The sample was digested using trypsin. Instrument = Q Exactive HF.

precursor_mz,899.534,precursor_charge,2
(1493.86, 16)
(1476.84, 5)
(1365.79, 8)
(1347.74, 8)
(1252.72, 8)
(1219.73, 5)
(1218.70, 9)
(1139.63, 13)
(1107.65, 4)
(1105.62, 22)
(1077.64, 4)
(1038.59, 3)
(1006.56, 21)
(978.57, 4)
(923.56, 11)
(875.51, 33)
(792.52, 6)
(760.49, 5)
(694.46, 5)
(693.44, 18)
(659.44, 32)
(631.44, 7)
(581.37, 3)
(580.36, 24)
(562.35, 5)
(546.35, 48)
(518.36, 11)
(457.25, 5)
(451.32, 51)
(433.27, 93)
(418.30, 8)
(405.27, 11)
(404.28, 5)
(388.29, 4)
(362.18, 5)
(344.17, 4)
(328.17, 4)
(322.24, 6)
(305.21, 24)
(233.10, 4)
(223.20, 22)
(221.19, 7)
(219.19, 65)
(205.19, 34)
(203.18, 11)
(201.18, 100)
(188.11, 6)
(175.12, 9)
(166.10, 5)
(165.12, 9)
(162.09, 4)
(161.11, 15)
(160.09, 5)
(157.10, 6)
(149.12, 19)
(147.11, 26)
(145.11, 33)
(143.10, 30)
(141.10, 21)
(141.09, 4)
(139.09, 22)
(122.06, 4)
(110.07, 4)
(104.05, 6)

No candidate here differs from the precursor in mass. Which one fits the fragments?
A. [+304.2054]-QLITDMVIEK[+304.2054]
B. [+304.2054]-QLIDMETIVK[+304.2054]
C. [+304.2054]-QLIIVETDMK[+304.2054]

Answer A: [+304.2054]-QLITDMVIEK[+304.2054]. Match counts for b and y ions: 17 for A, 8 for B and 8 for C.

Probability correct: 99%
Ions assigned: 451.32 [y1], 580.36 [y2], 693.44 [y3], 792.52 [y4], 923.56 [y5], 1139.63 [y7], 1252.72 [y8], 1365.79 [y9], 433.27 [b1], 546.35 [b2], 659.44 [b3], 760.49 [b4], 875.51 [b5], 1006.56 [b6], 1105.62 [b7], 1218.70 [b8], 1347.74 [b9], 562.35 [y2-18], 405.27 [a1], 518.36 [a2], 631.44 [a3], 104.05 [immonium M], 305.21 [whole tag]